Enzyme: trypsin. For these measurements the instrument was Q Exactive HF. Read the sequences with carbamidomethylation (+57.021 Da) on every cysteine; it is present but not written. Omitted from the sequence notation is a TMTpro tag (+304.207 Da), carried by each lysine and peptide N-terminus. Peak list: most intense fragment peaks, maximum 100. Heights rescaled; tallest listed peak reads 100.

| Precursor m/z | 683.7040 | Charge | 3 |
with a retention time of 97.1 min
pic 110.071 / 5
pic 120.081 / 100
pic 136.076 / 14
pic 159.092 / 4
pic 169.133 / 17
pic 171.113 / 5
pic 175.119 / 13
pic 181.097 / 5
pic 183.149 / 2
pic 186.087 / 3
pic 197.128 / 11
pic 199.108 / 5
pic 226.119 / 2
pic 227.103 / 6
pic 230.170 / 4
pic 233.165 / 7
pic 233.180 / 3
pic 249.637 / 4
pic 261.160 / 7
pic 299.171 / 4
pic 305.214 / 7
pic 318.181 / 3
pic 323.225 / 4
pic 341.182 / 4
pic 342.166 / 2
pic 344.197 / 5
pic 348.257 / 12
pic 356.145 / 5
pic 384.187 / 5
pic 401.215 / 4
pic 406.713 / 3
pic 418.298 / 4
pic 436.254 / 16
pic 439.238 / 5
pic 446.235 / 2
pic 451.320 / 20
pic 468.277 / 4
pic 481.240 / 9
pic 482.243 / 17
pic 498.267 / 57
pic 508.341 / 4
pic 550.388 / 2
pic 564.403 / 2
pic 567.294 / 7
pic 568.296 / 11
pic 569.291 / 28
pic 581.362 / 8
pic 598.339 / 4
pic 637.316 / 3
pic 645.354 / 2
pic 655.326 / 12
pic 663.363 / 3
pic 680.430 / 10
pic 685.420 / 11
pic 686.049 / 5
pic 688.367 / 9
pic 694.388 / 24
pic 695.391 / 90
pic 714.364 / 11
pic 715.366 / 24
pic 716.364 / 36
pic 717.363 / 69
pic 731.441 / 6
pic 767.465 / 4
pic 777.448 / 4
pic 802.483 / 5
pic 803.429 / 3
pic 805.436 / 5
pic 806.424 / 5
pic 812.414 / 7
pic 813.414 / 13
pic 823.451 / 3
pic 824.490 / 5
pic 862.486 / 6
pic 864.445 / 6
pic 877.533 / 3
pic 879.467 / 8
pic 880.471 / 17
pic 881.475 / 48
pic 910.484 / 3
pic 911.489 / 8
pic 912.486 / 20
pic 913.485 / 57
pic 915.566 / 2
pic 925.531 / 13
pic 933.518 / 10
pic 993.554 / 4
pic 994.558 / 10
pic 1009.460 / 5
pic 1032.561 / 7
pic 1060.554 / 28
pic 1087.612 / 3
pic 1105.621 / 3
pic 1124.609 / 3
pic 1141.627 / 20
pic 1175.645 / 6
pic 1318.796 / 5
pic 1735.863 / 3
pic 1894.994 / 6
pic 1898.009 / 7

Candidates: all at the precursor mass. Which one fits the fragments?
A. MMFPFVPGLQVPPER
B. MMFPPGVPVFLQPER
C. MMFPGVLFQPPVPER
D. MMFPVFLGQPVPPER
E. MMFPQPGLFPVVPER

D, sequence MMFPVFLGQPVPPER. Matched b and y ions: 8 for A, 6 for B, 7 for C, 11 for D and 5 for E.

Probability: 0.99
Peak annotations: y1 +R at 175.12, y3 +PE at 401.22, y4 +P at 498.27, y4²⁺ at 249.64, y5²⁺ +V at 299.17, y6 +P at 694.39, y8 +GQ at 879.47, b1 +M at 436.25, b2 +M at 567.29, b3 +F at 714.36, b5 +PV at 910.48, y3-NH3 at 384.19, y4-NH3 at 481.24, int(FLG) at 318.18, int(FPV) at 344.20, imm(F) at 120.08, cleaved tag at 305.21